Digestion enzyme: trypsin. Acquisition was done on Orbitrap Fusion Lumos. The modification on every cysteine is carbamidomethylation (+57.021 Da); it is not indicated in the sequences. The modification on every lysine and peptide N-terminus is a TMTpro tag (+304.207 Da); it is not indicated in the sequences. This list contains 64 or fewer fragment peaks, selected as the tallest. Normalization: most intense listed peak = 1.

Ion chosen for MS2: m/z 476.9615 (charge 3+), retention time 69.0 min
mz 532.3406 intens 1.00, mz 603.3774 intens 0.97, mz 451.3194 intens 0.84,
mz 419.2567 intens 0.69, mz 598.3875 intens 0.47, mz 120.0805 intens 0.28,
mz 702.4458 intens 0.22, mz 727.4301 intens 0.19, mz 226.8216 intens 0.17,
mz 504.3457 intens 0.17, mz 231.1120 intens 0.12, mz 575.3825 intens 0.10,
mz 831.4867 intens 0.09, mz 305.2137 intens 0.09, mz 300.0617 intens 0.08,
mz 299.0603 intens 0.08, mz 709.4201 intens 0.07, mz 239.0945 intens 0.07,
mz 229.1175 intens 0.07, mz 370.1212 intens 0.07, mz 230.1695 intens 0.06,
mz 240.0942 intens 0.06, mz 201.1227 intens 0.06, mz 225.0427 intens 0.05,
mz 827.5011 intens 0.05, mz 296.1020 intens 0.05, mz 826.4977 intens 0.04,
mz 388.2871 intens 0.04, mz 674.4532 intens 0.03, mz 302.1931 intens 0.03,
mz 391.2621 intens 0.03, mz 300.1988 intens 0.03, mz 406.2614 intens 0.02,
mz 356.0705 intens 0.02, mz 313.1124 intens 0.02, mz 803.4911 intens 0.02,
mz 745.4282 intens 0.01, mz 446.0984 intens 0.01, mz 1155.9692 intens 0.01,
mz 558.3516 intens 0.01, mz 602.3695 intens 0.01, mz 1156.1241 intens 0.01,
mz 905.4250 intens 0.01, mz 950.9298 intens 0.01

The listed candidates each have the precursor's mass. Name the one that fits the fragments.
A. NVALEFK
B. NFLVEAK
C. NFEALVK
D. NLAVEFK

NLAVEFK, labeled D.

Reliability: 0.99
Peaks accounted for: 120.0805 imm(F), 201.1227 int. VE-CO, 229.1175 int. VE, 305.2137 whole tag, 391.2621 a(1), 419.2567 b(1), 451.3194 y(1), 504.3457 a(2), 532.3406 b(2), 575.3825 a(3), 598.3875 y(2), 603.3774 b(3), 674.4532 a(4), 702.4458 b(4), 709.4201 y(3)-H2O, 727.4301 y(3), 803.4911 a(5), 826.4977 y(4), 831.4867 b(5)